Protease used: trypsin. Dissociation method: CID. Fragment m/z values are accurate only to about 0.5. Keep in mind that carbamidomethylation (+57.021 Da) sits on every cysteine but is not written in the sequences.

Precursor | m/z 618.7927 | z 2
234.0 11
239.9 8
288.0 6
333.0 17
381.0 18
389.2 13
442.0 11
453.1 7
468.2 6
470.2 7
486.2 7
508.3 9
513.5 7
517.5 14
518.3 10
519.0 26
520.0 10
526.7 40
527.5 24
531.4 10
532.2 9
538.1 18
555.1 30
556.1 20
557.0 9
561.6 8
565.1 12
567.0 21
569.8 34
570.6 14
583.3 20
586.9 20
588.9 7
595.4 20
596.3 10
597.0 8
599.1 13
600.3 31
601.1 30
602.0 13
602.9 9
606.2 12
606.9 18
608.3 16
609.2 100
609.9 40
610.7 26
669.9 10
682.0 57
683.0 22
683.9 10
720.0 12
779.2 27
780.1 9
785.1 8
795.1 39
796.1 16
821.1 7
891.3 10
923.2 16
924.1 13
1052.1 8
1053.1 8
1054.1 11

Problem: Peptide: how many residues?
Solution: A total of 11 residues.

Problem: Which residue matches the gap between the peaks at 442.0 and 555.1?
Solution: gap=113.1; residue=leucine or isoleucine (L/I); residue mass=113.1

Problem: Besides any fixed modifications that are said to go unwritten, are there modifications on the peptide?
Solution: Yes - oxidation on M9.

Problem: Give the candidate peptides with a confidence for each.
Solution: ALEQLDDAM[Oxidation]SK - 99%

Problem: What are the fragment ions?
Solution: 234.0 is y2, 381.0 is y3, 442.0 is b4, 453.1 is y8-H2O++, 526.7 is y9++, 538.1 is b5-NH3, 555.1 is b5, 567.0 is y5, 583.3 is y10++, 609.9 is parent-H2O++, 682.0 is y6, 683.0 is y6 iso1, 785.1 is b7, 795.1 is y7, 796.1 is y7 iso1, 923.2 is y8

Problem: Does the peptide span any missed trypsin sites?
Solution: No.

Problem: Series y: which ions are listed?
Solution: y2, y3, y5, y6, y7, y8, y9 and y10.